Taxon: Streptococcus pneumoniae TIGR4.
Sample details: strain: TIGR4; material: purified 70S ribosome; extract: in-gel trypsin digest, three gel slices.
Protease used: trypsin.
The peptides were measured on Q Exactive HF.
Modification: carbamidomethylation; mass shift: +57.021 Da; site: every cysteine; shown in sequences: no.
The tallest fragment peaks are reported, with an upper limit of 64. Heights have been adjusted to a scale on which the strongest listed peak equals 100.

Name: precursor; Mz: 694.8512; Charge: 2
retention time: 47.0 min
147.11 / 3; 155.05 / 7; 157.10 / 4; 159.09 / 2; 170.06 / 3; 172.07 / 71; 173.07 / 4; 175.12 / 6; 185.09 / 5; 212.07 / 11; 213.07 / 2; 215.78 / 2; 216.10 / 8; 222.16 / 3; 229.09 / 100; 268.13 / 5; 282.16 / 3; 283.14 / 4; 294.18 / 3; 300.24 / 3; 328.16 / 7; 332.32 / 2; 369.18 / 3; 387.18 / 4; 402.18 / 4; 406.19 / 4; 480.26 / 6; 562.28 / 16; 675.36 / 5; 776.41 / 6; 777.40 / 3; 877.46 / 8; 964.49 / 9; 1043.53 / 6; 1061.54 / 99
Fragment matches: 175.12 is y1 +R; 406.19 is y3 +CA; 562.28 is y5 +GV; 675.36 is y6 +I; 776.41 is y7 +T; 877.46 is y8 +T; 964.49 is y9 +S; 1061.54 is y10 +P; 172.07 is b2 +NG; 229.09 is b3 +G; 328.16 is b4 +V; 1043.53 is y10-H2O; 155.05 is b2-NH3; 212.07 is b3-NH3; 157.10 is internal-GV; 185.09 is internal-PS; 173.07 is b2 isotope
Call: NGGVPSTTIGVCAR - near certain, 99%
Explained intensity: 85%; Cleavages seen: 10 of 13; Organism: Streptococcus pneumoniae; Precursor neutral mass: 1387.688 Da